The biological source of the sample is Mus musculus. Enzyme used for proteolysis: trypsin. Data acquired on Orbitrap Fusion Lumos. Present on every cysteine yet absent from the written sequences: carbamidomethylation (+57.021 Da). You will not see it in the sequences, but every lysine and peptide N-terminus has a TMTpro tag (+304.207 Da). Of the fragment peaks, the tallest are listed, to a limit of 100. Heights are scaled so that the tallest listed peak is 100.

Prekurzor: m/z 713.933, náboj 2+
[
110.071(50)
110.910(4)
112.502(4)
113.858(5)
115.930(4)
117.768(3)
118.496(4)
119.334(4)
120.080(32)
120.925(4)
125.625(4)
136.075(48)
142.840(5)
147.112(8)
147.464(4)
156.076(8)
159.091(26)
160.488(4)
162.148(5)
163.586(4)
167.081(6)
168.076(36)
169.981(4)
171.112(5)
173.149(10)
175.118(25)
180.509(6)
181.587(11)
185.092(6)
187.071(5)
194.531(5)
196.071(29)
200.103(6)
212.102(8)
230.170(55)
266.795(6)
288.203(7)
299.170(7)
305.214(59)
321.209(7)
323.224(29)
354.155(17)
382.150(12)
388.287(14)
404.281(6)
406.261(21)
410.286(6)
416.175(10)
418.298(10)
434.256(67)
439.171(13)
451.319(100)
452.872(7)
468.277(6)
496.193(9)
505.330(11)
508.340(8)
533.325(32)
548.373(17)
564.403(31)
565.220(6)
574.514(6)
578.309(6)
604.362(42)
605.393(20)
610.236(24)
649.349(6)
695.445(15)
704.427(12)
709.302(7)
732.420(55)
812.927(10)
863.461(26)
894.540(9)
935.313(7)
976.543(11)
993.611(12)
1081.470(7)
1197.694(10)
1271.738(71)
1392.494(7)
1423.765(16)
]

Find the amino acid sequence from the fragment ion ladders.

Precursor: m/z 713.933; charge: 2+; neutral mass: 1425.851 Da.

y series, C-terminal residue first, counted from water plus a proton (19.018):
y1 451.319: +432.301 = K(+304.21)
y2 564.403: +113.084 = L/I
y3 695.445: +131.042 = M
y5 894.540: +199.095 = a gap (could be A + Q, in either order)
y6 993.611: +99.071 = V
Interval from the last y ion to the full peptide (MH+): 433.25 = E with the terminal +304.21

b series, read from the N-terminus, beginning at a proton (1.007):
b1 434.256: +433.249 = E with the terminal +304.21
b2 533.325: +99.069 = V
b3 604.362: +71.037 = A
b4 732.420: +128.058 = Q
b5 863.461: +131.041 = M
b6 976.543: +113.082 = L/I
Last b ion to whole peptide (MH+, less water): 432.31 = K(+304.21)

So the match is EVAQMLK, and its mass works out to 1425.851 Da. The steps do not tell L from I, so the letters chosen there are not shown by the ladders.

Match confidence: 0.99
Fragment assignments:
299.170,int VAQ
305.214,cleaved tag
406.261,a1
434.256,b1
451.319,y1
505.330,a2
533.325,b2
564.403,y2
604.362,b3
695.445,y3
704.427,a4
732.420,b4
863.461,b5
894.540,y5
976.543,b6
993.611,y6